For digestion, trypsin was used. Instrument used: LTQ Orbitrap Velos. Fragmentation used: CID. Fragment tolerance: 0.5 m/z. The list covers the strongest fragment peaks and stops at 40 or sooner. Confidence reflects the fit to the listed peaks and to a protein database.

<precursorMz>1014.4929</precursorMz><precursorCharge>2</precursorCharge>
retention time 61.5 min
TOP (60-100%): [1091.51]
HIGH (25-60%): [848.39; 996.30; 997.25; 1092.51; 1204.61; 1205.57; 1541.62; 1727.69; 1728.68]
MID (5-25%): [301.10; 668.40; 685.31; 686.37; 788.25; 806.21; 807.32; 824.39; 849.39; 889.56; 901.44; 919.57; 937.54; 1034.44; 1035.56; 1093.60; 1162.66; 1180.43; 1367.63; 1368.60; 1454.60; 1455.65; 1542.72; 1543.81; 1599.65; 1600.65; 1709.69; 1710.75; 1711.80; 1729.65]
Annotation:
y3 +PGK	301.10
y6 +QQQ	685.31
y7 +Y	848.39
y8 +W	1034.44
y9 +G	1091.51
y10 +L	1204.61
y11 +Y	1367.63
y13 +SS	1541.62
b8	824.39
b9 +L	937.54
b11 +GW	1180.43
b14 +YQQ	1599.65
b15 +Q	1727.69
y6-NH3	668.40
b8-H2O	806.21
b11-H2O	1162.66
b15-H2O	1709.69
y12 or b13-NH3	1454.60
y6 isotope	686.37
y7 isotope	849.39
y8 isotope	1035.56
y9 isotope	1092.51
y10 isotope	1205.57
y11 isotope	1368.60
y13 isotope	1542.72
b14 isotope	1600.65
b15 isotope	1728.68
Putative peptide: ASQSISSYLGWYQQQPGK (confidence 0.99)
Elemental formula: C91H134N24O29; Calculated monoisotopic mass: 2026.9749 Da; Mass error: -1.8 ppm; Share of listed intensity explained: 79%; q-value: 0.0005; Stretches of unproven order: A1-I5, P16-K18